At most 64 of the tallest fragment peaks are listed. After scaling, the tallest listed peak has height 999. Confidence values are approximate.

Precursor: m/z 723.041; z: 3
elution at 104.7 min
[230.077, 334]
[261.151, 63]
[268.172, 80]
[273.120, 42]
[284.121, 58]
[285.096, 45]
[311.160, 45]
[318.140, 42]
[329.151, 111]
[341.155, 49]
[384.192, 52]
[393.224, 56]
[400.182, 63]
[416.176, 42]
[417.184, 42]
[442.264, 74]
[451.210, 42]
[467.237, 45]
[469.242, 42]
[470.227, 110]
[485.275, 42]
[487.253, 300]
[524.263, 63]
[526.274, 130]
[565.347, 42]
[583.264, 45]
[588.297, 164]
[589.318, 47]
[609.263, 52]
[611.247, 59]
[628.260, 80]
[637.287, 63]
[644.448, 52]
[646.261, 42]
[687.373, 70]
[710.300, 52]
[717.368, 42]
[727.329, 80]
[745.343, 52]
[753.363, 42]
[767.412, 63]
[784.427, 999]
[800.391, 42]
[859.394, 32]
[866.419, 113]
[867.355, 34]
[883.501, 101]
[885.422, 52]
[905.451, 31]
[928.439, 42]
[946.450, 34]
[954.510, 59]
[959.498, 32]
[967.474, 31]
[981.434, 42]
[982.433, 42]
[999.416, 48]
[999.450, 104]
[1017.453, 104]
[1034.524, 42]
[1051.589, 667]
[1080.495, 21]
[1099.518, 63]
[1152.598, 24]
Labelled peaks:
784.427	y7
1051.589	y10
230.077	b2
487.253	y4
588.297	y5
329.151	b3
470.227	y4-NH3
999.450	b10-H2O
1017.453	b10
883.501	y8
628.260	b6-H2O
727.329	b7-H2O
687.373	y6
261.151	y2
954.510	y9
745.343	b7
273.120	NSA internal
416.176	b4
469.242	y4-H2O
646.261	b6
717.368	prec-NH3+++
859.394	b8
Peptide matches:
1) DNVSETVNSAVPAVPVTPENK [very strong]
Molecular formula: C92H151N25O35; Matched intensity: 63%; Bonds covered: 15 of 20; Observed mass: 2166.101 Da; Order not fixed by the main ion series: D1-N2, E5-T6, S9-A10, P18-E19, N20-K21

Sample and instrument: The sample is from Xenopus laevis. The sample: material: chromatin immunoprecipitate from sperm nuclei replicated in egg extract; extract: formaldehyde cross-linked chromatin immunoprecipitation, in-gel tryptic digest. Protease: trypsin. Data were collected on TripleTOF 4600.